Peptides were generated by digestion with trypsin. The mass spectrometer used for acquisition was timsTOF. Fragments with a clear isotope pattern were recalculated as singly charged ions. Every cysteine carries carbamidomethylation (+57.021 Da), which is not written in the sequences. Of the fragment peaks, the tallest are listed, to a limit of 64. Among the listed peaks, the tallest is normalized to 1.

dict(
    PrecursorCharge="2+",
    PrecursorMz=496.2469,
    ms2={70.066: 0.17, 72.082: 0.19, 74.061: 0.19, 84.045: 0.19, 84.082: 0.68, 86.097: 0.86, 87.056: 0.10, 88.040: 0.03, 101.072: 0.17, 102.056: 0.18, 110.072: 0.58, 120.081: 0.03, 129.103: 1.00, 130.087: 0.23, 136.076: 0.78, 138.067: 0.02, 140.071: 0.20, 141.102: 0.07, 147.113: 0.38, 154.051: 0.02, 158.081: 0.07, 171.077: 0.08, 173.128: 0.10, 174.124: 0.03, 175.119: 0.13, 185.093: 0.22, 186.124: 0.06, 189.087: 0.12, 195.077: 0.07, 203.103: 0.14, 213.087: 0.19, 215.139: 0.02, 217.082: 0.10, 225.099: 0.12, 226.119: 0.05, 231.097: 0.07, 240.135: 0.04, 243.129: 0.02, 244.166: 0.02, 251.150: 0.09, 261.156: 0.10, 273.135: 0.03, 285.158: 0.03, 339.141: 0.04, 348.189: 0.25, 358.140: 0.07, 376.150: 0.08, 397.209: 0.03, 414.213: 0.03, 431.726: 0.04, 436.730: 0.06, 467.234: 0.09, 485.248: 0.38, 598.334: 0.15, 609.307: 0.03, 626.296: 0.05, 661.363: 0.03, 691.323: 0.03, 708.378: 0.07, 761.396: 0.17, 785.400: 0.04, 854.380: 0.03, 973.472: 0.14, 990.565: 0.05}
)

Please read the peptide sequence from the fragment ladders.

From precursor m/z 496.2469 and charge 2+, the neutral mass comes to 990.479 Da.

y ions read from the C-terminal end; the starting point is water plus a proton (19.018):
y1 147.113: +128.095 = K
y2 261.156: +114.043 = N
y3 348.189: +87.033 = S
y4 485.248: +137.059 = H
y5 598.334: +113.086 = L/I
y6 761.396: +163.062 = Y
Taking the last y ion from MH+ leaves 230.09 = a gap consistent with E + T, or M + V

Combined: <230.09>YLHSNK. These steps give only the mass of each gap. Leu and Ile weigh the same, so both are written L.

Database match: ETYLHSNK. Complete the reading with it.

- ET: calculated 230.090, observed 230.09
Whole peptide: calculated 990.477 Da, measured 990.479.

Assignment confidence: near certain, 99%
Peaks accounted for: Imm-T at 74.06, Imm-E-H2O at 84.05, Imm-K-NH3 at 84.08, Imm-L/I at 86.10, Imm-N at 87.06, a1 at 102.06, Imm-H at 110.07, y1-H2O at 129.10, y1-NH3 at 130.09, Imm-Y at 136.08, y1 at 147.11, a2 at 203.10, b2-H2O at 213.09, int. HS at 225.10, b2 at 231.10, y4 2+ at 243.13, int. LH at 251.15, y2 at 261.16, int. HSN at 339.14, y3 at 348.19, b3-H2O at 376.15, int. YLH at 414.21, y7 2+ at 431.73, y4-H2O at 467.23, y4 at 485.25, y5 at 598.33, b5-H2O at 626.30, y6 at 761.40